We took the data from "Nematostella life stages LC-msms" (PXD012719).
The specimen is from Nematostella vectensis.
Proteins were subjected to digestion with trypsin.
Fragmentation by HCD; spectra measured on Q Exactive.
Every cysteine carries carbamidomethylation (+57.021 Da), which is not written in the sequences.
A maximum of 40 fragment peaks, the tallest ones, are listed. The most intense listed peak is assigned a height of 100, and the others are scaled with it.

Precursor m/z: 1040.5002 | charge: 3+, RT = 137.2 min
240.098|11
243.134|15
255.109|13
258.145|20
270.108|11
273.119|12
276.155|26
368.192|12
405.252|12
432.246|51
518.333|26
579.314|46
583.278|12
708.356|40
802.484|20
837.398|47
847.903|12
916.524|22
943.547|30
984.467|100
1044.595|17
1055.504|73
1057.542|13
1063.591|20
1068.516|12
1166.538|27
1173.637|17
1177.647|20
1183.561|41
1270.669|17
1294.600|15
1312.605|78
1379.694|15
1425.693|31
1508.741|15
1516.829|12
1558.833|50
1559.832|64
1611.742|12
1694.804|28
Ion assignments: {"y2 +EK": 276.155, "y4 +GV": 432.246, "y5 +F": 579.314, "y6 +E": 708.356, "y7 +E": 837.398, "y8 +F": 984.467, "y9 +A": 1055.504, "y10 +Q": 1183.561, "y11 +E": 1312.605, "y12 +I": 1425.693, "y14 +GE": 1611.742, "b3 +KLY": 405.252, "b4 +I": 518.333, "b7 +GNL": 802.484, "b8 +N": 916.524, "b9 +F": 1063.591, "b12 +NSD": 1379.694, "b13 +E": 1508.741, "b15 +GE": 1694.804, "b15^2": 847.903, "b19^2": 1068.516, "y2-H2O": 258.145, "y10-NH3": 1166.538, "y10-H2O^2": 583.278, "y11-H2O": 1294.600, "EI internal": 243.134}
ID: KLYIGNLNFNSDEGEIEQAFEEFGVEK
Est. probability: 99%
Explained intensity: 73%
From protein: RRM domain-containing protein (NEMVEDRAFT_v1g133819, A7SV94)
Observed mass: 3118.479 Da
Order taken from the database: K1-Y3, G5-L7, N10-D12, G14-E15, G24-V25, E26-K27